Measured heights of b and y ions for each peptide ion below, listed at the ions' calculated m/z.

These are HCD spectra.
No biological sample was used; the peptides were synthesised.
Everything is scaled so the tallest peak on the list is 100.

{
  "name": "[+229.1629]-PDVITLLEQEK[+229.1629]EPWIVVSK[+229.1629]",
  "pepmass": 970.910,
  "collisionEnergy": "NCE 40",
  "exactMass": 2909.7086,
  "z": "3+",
  "peakList": [[376.2757,46,"y1"],[442.2499,100,"b2"],[463.3078,48,"y2"],[541.3184,35,"b3"],[562.3762,32,"y3"],[654.4024,28,"b4"],[661.4446,35,"y4"],[755.4501,34,"b5"],[772.4843,12,"y9(2+)"],[774.5287,15,"y5"],[863.0135,17,"b11(2+)"],[868.5341,32,"b6"],[927.5349,29,"b12(2+)"],[981.6182,16,"b7"],[1057.6608,53,"y7"],[1069.1010,14,"b14(2+)"],[1110.6608,17,"b8"],[1125.6429,11,"b15(2+)"],[1186.7034,10,"y8"],[1238.7194,15,"b9"],[1367.7620,11,"b10"]]
}

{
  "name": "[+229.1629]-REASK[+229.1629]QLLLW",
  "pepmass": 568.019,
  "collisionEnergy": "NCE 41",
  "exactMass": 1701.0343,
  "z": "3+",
  "peakList": [[205.0972,30,"y1"],[318.1812,10,"y2"],[386.2713,4,"b1"],[515.3139,7,"b2"],[515.8241,16,"b5(2+)"],[558.8525,7,"y7(2+)"],[579.8534,100,"b6(2+)"],[636.3954,79,"b7(2+)"],[673.3831,5,"b4"],[692.9374,27,"b8(2+)"],[749.4795,8,"b9(2+)"]]
}

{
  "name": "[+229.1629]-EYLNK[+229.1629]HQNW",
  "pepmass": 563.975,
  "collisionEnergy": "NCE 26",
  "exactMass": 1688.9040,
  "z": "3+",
  "peakList": [[205.0972,7,"y1"],[319.1401,16,"y2"],[359.2128,4,"b1"],[447.1987,9,"y3"],[471.2614,2,"y5(2+)"],[522.2761,5,"b2"],[528.2828,2,"y6(2+)"],[553.8342,65,"b5(2+)"],[584.2576,9,"y4"],[622.3636,100,"b6(2+)"],[635.3602,5,"b3"],[666.3565,4,"y8(2+)"],[686.3929,35,"b7(2+)"],[743.4144,5,"b8(2+)"],[749.4031,5,"b4"]]
}

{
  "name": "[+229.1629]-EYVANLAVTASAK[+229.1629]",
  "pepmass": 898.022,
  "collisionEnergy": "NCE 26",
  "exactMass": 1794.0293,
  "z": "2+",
  "peakList": [[359.2128,42,"b1"],[376.2757,46,"y1"],[447.3128,28,"y2"],[522.2761,40,"b2"],[534.3448,41,"y3"],[605.3820,35,"y4"],[621.3445,62,"b3"],[692.3817,41,"b4"],[706.4297,76,"y5"],[805.4981,54,"y6"],[806.4246,34,"b5"],[876.5352,100,"y7"],[919.5087,69,"b6"],[989.6193,21,"y8"],[990.5458,46,"b7"],[1089.6141,43,"b8"],[1103.6622,29,"y9"],[1174.6993,39,"y10"],[1190.6619,15,"b9"],[1261.6990,5,"b10"],[1273.7677,13,"y11"],[1348.7310,5,"b11"],[1436.8311,8,"y12"]]
}

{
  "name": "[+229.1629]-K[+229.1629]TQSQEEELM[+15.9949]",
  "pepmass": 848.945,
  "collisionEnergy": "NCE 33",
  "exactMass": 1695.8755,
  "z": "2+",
  "peakList": [[166.0532,13,"y1"],[279.1373,11,"y2"],[516.3161,6,"b5(2+)"],[580.8374,16,"b6(2+)"],[587.4281,5,"b1"],[645.3587,33,"b7(2+)"],[688.4758,2,"b2"],[709.8800,100,"b8(2+)"],[766.4221,41,"b9(2+)"],[816.5344,2,"b3"],[903.5664,2,"b4"],[1031.6250,3,"b5"],[1160.6676,3,"b6"],[1289.7102,4,"b7"],[1418.7527,5,"b8"],[1531.8368,1,"b9"]]
}